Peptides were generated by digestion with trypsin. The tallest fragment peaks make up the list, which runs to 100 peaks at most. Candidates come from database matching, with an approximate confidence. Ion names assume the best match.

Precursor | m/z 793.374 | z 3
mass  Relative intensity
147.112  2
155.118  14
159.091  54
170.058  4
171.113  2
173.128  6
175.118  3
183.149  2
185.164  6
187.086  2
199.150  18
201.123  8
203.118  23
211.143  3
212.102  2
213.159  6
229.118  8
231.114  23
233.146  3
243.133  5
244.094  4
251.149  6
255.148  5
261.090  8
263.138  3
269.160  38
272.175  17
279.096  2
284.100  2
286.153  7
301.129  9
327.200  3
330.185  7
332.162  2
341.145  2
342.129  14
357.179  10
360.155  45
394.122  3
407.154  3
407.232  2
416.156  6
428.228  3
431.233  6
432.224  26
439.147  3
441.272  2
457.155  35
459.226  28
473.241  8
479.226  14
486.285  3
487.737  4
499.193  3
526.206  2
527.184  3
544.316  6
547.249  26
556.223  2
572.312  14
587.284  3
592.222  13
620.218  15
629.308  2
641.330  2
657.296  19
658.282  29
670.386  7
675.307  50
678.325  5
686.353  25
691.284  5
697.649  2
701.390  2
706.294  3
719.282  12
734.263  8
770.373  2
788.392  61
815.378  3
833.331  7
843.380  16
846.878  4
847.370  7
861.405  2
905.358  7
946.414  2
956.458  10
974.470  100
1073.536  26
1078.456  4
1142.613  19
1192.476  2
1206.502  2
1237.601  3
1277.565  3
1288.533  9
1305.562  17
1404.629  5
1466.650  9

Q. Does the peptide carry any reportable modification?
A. No, none.

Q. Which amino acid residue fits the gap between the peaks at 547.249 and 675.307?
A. The interval measures 128.058 and matches glutamine (Q), residue mass 128.059.

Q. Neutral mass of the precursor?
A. Neutral mass = 3 × (m/z − 1.00728) = 2377.100 Da.

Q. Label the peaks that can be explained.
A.
269.16 y2 +HL
432.22 y3 +Y
547.25 y4 +D
675.31 y5 +Q
788.39 y6 +I
974.47 y7 +W
487.74 y7++
1073.54 y8 +V
1466.65 y11 +DDY
846.88 y13++ +PE
231.11 b2 +VM
360.16 b3 +E
459.23 b4 +V
572.31 b5 +I
686.35 b6 +N
1305.56 b11
1404.63 b12 +V
251.15 y2-H2O
657.30 y5-H2O
658.28 y5-NH3
770.37 y6-H2O
956.46 y7-H2O
479.23 y7-NH3++
1288.53 b11-NH3
203.12 a2
332.16 a3
431.23 a4
544.32 a5
1277.57 a11
185.16 internal-VI-CO
201.12 internal-EV-CO
212.10 internal-NP
213.16 internal-VI
229.12 internal-EV
244.09 internal-QD
261.09 internal-ME
263.14 internal-YV
279.10 internal-DY
286.15 internal-VW
301.13 internal-YH
327.20 internal-VIN
341.15 internal-NPE
342.13 internal-PED
357.18 internal-IQD
394.12 internal-DDY
407.15 internal-QDY
416.16 internal-DYH
428.23 internal-WIQ
457.16 internal-PEDD
473.24 internal-MEVI
620.22 internal-PEDDY
719.28 internal-PEDDYV
159.09 immonium W

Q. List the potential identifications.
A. VMEVINPEDDYVWIQDYHL
Certainty: 0.99
Could also be: none

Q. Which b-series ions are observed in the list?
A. b2, b3, b4, b5, b6, b11 and b12.

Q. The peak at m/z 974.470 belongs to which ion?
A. The peak at m/z 974.470 is y7: the last 7 residues (WIQDYHL), charge 1+.